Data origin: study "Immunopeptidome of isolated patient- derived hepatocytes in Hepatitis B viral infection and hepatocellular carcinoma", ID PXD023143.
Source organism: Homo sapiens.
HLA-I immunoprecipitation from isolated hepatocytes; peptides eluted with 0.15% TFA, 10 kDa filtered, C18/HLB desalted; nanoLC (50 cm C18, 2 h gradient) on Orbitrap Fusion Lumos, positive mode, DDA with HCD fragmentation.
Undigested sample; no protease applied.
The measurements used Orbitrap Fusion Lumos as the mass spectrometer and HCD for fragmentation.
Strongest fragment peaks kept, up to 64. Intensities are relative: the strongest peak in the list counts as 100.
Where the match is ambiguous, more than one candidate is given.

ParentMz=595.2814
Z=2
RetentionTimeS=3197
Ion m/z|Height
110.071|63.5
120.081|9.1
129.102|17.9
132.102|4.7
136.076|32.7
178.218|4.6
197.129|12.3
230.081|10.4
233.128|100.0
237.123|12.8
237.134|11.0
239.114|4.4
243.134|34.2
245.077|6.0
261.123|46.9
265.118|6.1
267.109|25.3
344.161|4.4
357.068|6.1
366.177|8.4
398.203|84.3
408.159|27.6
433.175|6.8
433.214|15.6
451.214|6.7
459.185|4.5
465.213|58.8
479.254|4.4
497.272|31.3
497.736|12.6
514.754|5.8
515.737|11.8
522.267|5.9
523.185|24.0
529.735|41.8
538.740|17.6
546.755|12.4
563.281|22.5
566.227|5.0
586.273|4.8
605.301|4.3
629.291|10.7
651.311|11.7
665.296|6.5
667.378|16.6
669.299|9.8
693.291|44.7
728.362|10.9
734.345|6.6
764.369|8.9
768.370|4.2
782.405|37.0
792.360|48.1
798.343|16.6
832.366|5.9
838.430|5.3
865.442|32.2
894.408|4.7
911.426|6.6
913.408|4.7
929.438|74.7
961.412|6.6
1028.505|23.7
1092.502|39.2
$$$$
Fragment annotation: 132.102 is y1, 398.203 is y3, 497.272 is y4, 667.378 is y6, 782.405 is y7, 929.438 is y8, 1092.502 is y9, 546.755 is y9^2+, 261.123 is b2, 408.159 is b3, 523.185 is b4, 693.291 is b6, 792.360 is b7, 465.213 is b8^2+, 529.735 is b9^2+, 243.134 is y2-H2O, 865.442 is y8-CH4SO, 1028.505 is y9-CH4SO, 514.754 is y9-CH4SO^2+, 344.161 is b3-CH4SO, 459.185 is b4-CH4SO, 629.291 is b6-CH4SO, 728.362 is b7-CH4SO, 233.128 is a2, 665.296 is a6, 764.369 is a7, 563.281 is p-CH4SO^2+, 586.273 is p-H2O^2+, 237.134 is internal VH, 239.114 is internal HE-CO, 267.109 is internal HE, 366.177 is internal VHE, 433.175 is internal M(ox)DAV, 110.071 is H immonium, 136.076 is Y immonium
Sequence: PYM(ox)DAVVHEI (0.99)
Chemical formula: C53H80N12O17S | Calculated mass: 1188.5485 Da | Precursor error: -0.2 ppm | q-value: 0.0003 | Protein: Cytochrome P450 2E1 (CYP2E1, P05181) | Species: Homo sapiens